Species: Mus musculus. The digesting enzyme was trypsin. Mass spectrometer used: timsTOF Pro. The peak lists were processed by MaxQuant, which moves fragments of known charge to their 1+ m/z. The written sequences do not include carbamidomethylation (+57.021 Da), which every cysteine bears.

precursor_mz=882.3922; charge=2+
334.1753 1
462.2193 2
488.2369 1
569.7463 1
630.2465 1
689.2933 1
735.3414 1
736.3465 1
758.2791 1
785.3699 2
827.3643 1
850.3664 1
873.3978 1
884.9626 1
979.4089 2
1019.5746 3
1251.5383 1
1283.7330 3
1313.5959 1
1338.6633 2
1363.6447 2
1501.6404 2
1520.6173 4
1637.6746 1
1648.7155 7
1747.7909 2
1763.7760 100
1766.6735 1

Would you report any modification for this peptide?
No, none to report.

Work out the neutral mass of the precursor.
Taking the proton mass 1.00728 off the m/z and then multiplying by 2 gives 1762.770 Da.

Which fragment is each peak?
488.24 [y4]; 785.37 [y7 +PAE]; 569.75 [y10^2 +HSE]; 1501.64 [y13 +AEY]; 334.18 [b3 +YVA]; 850.37 [b7]; 979.41 [b8 +E]; 1520.62 [b13]; 1648.72 [b14 +K]; 873.40 [precursor-H2O^2]; 1763.78 [precursor]

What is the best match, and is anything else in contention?
YVAEYHSEPAEDEKP (0.99)

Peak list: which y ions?
y4, y7, y10 and y13.